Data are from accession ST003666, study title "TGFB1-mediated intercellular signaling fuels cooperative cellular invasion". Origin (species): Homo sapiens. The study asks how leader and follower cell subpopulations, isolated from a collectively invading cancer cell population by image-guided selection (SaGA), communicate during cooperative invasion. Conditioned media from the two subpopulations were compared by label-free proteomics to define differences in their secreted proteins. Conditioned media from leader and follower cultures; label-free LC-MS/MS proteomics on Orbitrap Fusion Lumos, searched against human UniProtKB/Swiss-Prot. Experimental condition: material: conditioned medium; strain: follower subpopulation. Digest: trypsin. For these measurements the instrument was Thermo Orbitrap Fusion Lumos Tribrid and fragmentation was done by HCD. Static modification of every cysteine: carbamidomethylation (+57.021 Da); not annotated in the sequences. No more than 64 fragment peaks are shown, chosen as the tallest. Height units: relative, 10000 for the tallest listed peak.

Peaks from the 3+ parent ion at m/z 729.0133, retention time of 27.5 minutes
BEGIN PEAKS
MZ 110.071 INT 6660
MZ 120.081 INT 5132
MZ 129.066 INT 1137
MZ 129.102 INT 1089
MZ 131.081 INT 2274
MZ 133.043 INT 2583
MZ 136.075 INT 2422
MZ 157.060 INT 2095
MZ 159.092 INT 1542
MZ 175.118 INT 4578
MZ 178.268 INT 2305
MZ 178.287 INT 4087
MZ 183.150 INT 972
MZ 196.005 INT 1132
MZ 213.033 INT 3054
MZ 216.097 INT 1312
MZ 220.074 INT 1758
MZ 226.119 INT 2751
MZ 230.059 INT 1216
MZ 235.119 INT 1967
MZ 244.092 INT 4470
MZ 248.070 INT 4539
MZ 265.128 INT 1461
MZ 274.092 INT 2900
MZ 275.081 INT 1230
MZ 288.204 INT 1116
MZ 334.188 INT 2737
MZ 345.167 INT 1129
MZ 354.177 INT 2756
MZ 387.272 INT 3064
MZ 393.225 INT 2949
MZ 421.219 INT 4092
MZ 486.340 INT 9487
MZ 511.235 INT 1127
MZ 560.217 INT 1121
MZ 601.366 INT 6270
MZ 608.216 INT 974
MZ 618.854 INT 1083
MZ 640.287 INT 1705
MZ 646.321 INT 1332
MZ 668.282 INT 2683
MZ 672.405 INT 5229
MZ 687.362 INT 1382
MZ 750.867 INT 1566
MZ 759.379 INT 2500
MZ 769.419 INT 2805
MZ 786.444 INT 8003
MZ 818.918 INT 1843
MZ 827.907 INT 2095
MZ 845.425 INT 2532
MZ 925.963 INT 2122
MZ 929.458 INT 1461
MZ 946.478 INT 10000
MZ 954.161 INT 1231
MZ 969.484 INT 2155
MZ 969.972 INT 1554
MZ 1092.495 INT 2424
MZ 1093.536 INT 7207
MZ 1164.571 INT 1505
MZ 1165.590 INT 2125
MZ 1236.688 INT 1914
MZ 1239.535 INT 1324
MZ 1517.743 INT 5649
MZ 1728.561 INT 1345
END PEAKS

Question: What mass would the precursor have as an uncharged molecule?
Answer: The neutral mass is 2184.018 Da, from (m/z − 1.00728) × 3.

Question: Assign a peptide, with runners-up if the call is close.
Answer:
1. SCSPVHPQQAFCNADVVIR | 99%

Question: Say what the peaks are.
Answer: 110.071 imm. H, 120.081 imm. F, 133.043 imm. C(cam), 175.118 y1, 220.074 a2, 226.119 internal-PQ, 230.059 b2-H2O, 235.119 internal-HP, 248.070 b2, 275.081 internal-CN, 288.204 y2, 334.188 internal-PVH, 354.177 internal-PQQ, 387.272 y3, 421.219 internal-SPVH, 486.340 y4, 511.235 b9(2+), 601.366 y5, 640.287 a6, 668.282 b6, 672.405 y6, 687.362 internal-PVHPQQ, 750.867 y13-NH3(2+), 759.379 y13(2+), 769.419 y7-NH3, 786.444 y7, 827.907 y14(2+), 925.963 y16(2+), 929.458 y8-NH3, 946.478 y8, 969.484 y17(2+), 1092.495 b10, 1093.536 y9, 1164.571 y10, 1517.743 y13

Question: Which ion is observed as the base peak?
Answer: The identity of the m/z 946.478 peak is y8: the last 8 residues (CNADVVIR), charge 1+.

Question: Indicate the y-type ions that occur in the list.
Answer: y1, y2, y3, y4, y5, y6, y7, y8, y9, y10, y13, y14, y16 and y17.